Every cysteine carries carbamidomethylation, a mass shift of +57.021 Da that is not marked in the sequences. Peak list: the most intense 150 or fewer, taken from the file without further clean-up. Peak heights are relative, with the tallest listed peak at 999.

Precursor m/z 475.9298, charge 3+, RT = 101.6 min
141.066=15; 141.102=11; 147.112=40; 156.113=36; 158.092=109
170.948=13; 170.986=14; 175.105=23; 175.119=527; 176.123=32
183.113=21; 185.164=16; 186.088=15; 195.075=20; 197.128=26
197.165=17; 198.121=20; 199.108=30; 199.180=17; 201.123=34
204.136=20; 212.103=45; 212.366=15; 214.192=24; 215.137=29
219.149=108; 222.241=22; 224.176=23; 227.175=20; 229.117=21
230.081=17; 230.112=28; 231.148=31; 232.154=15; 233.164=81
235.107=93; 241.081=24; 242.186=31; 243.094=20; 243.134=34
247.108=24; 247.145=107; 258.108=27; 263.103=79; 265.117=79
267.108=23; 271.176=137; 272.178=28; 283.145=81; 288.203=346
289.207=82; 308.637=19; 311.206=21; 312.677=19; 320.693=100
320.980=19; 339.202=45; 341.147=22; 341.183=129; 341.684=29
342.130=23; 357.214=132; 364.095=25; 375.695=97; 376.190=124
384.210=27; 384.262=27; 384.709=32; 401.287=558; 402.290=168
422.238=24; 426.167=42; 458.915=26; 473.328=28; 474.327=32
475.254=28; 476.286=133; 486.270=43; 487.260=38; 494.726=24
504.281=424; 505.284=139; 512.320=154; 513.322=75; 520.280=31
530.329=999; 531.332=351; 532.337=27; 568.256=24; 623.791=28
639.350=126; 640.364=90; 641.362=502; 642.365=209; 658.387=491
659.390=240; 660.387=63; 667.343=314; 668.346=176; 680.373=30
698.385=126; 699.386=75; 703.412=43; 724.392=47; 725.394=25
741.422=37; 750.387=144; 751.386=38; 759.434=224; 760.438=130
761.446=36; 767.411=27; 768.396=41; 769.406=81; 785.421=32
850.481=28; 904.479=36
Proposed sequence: KLDFYTQELLR 99%
PTMs: none
Calculated mass: 1424.7664 Da
Error: +0.8 ppm
Bond coverage: 9 of 10
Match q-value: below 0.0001
Observed mass: 1424.768 Da
Order taken from the database: K1-L2
Identified fragments:
- y1-NH3, 158.092
- y1, 175.119
- y1 isotope, 176.123
- internal LL-CO, 199.180
- internal LD-CO, 201.123
- internal TQ-H2O, 212.103
- a2, 214.192
- internal EL-CO, 215.137
- b2-H2O, 224.176
- internal LL, 227.175
- internal LD, 229.117
- internal TQ, 230.112
- internal DF-CO, 235.107
- b2, 242.186
- internal EL, 243.134
- internal YT-H2O, 247.108
- internal QE, 258.108
- internal DF, 263.103
- internal YT, 265.117
- y2-NH3, 271.176
- y2-NH3 isotope, 272.178
- y2, 288.203
- y2 isotope, 289.207
- y5-H2O 2+, 320.693
- b3-H2O, 339.202
- b3, 357.214
- b6-H2O 2+, 375.695
- b6-NH3 2+, 376.190
- y3-NH3, 384.262
- y3, 401.287
- y3 isotope, 402.290
- internal DFY, 426.167
- a4, 476.286
- b4-H2O, 486.270
- b4-NH3, 487.260
- b4, 504.281
- b4 isotope, 505.284
- y4-H2O, 512.320
- y4-H2O isotope, 513.322
- y4, 530.329
- y4 isotope, 531.332
- y4 2nd isotope, 532.337
- a5, 639.350
- y5-NH3, 641.362
- y5-NH3 isotope, 642.365
- y5, 658.387
- y5 isotope, 659.390
- b5, 667.343
- b5 isotope, 668.346
- y6-H2O, 741.422
- b6-H2O, 750.387
- b6-H2O isotope, 751.386
- y6, 759.434
- y6 isotope, 760.438
- y6 2nd isotope, 761.446
- b6, 768.396

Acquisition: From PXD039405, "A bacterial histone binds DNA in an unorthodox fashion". Recorded for this sample: organism: Bdellovibrio bacteriovorus; material: cells; extract: whole cell extract; method: Q Exactive, HCD, 120 min gradient. Protease used: trypsin. Dissociation method: HCD.